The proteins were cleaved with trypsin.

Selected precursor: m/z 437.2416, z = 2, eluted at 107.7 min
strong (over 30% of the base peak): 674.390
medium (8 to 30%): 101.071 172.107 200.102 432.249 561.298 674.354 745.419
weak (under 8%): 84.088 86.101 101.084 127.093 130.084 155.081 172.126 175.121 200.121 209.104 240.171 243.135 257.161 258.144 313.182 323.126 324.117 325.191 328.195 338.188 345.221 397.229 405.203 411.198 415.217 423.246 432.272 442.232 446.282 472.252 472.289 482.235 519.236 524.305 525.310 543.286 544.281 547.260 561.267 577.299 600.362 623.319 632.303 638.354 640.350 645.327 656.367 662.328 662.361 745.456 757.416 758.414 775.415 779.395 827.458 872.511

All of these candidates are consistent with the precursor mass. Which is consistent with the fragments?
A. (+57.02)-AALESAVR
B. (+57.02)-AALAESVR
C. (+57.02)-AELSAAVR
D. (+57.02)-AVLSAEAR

Answer A: (+57.02)-AALESAVR.

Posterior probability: 85%
Ions assigned: a1 at 101.071, a2 at 172.107, y1 at 175.121, b2 at 200.102, LE internal at 243.135, y2-NH3 at 257.161, SAV internal at 258.144, b3 at 313.182, y3-NH3 at 328.195, y3 at 345.221, y4 at 432.249, b4 at 442.232, y5-H2O at 543.286, y5-NH3 at 544.281, y5 at 561.298, y6-H2O at 656.367, y6 at 674.390, y7 at 745.419